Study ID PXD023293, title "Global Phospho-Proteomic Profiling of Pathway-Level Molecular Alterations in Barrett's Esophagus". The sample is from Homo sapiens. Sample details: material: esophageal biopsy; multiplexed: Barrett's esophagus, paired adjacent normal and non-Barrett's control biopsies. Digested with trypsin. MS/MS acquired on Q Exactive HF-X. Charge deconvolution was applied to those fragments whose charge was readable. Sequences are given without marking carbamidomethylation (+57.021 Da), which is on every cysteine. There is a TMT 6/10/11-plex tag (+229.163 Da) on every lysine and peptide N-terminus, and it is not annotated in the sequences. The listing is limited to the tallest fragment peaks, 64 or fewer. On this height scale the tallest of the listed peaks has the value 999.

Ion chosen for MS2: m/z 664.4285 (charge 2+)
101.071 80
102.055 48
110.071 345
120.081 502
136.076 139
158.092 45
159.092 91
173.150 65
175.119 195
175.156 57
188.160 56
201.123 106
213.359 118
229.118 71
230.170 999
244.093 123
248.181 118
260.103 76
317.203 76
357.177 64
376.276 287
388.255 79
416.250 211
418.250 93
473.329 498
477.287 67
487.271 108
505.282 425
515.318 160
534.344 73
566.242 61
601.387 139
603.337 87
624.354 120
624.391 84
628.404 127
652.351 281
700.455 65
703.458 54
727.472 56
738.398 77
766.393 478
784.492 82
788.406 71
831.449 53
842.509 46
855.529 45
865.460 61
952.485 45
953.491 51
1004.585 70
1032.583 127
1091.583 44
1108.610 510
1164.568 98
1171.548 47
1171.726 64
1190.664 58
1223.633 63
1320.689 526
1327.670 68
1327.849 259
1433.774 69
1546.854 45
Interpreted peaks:
- 376.276: y1 +K
- 473.329: y2 +P
- 601.387: y4 +GA
- 700.455: y5 +V
- 416.250: b1 +W
- 515.318: b2 +V
- 628.404: b3 +L
- 727.472: b4 +V
- 784.492: b5 +G
- 855.529: b6 +A
- 388.255: a1
- 1327.849: precursor
- 159.092: imm. W
- 230.170: intact tag
Possible peptides:
#1 WVLVGAPK (confidence 0.99)
Bonds covered: 7 of 7
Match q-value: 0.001
Protein match: Integrin alpha-9 (ITGA9, Q13797)
Organism: Homo sapiens
Residues the ladder does not order: none